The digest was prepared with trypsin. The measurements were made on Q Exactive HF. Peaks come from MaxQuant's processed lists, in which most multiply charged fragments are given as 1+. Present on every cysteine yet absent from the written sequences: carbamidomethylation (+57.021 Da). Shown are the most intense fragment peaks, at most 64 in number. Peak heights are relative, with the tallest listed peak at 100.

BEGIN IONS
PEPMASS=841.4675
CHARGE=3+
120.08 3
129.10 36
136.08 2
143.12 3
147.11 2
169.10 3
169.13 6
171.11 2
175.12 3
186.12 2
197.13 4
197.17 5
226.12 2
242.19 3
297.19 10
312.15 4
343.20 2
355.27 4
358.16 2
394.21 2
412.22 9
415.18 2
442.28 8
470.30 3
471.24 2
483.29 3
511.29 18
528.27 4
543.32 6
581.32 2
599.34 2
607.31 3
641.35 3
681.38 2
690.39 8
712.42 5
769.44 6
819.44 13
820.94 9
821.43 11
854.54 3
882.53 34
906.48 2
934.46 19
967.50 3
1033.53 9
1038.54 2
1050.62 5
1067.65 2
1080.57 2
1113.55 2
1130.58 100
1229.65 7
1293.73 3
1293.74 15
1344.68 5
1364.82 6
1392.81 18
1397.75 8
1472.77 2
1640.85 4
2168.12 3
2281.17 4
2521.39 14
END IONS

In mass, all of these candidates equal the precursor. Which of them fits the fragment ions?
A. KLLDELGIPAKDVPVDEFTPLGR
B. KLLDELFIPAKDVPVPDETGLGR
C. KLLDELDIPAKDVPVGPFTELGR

A; KLLDELGIPAKDVPVDEFTPLGR. Series b and y, matched ions: 24 for A, 8 for B and 9 for C.

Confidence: almost certain, 99%
Labelled peaks: imm(F) = 120.08, internal LG-CO = 143.12, internal PA = 169.10, b3-H2O²⁺ = 169.13, internal LG = 171.11, y1 = 175.12, internal VP = 197.13, b2 = 242.19, internal PAK = 297.19, internal DVP = 312.15, internal KDV = 343.20, b3 = 355.27, internal LDE = 358.16, internal PAKD = 412.22, internal DELG = 415.18, y4 = 442.28, b4 = 470.30, internal LLDE = 471.24, internal PAKDV = 511.29, y5 = 543.32, b5-H2O = 581.32, b5 = 599.34, y6 = 690.39, b6 = 712.42, b7 = 769.44, y7 = 819.44, y15²⁺ = 820.94, y15²⁺ isotope = 821.43, b8 = 882.53, y8 = 934.46, y9 = 1033.53, b10 = 1050.62, b20-H2O²⁺ = 1080.57, y10-NH3 = 1113.55, y10 = 1130.58, y11 = 1229.65, b12 = 1293.74, y12 = 1344.68, b13 = 1392.81, y13 = 1472.77, y15 = 1640.85, y20 = 2168.12